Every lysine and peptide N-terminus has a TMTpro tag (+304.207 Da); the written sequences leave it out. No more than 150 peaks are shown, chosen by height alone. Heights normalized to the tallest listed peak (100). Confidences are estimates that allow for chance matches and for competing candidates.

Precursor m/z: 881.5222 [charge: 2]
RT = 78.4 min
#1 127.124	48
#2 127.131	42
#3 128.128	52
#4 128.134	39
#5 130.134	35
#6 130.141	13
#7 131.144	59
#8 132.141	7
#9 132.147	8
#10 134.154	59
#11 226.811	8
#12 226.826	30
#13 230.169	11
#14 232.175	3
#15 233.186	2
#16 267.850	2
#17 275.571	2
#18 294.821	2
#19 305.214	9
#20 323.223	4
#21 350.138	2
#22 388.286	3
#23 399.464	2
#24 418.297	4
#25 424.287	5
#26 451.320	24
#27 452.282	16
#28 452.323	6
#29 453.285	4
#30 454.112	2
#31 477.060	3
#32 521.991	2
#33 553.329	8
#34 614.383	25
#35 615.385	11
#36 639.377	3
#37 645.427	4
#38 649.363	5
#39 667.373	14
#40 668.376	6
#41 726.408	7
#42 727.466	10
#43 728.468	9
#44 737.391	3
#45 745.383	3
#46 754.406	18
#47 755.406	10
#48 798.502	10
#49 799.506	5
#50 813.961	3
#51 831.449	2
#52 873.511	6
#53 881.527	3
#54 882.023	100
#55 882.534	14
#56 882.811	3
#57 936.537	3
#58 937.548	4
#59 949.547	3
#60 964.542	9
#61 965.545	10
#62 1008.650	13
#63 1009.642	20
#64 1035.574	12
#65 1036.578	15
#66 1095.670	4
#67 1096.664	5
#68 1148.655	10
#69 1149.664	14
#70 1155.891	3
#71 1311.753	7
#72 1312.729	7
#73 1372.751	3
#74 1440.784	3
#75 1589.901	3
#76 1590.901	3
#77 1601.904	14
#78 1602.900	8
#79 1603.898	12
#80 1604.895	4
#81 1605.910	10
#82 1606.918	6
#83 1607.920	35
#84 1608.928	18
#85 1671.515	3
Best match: FTNSPLAIYK
Est. probability: 0.99
Alternative assignments: none found
Formula: C71[13C]14H134N14[15N]4O21
Calculated mass: 1761.0322 Da
Precursor error: -1.3 ppm
Neutral mass: 1761.030 Da
Order not shown by the fragments: P5-L6
Assignments:
127.124,reporter ion
127.131,reporter ion
128.128,reporter ion
128.134,reporter ion
130.134,reporter ion
130.141,reporter ion
131.144,reporter ion
132.141,reporter ion
132.147,reporter ion
134.154,reporter ion
305.214,tag ion
424.287,a1
451.320,y1
452.282,b1
452.323,y1 iso1
453.285,b1 iso1
553.329,b2
614.383,y2
615.385,y2 iso1
639.377,a3
649.363,b3-H2O
667.373,b3
668.376,b3 iso1
726.408,a4
727.466,y3
728.468,y3 iso1
754.406,b4
755.406,b4 iso1
798.502,y4
799.506,y4 iso1
881.527,p 2+
964.542,b6
965.545,b6 iso1
1035.574,b7
1095.670,y7
1148.655,b8
1149.664,b8 iso1

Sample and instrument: The digesting enzyme was trypsin. Instrument used: Orbitrap Fusion Lumos.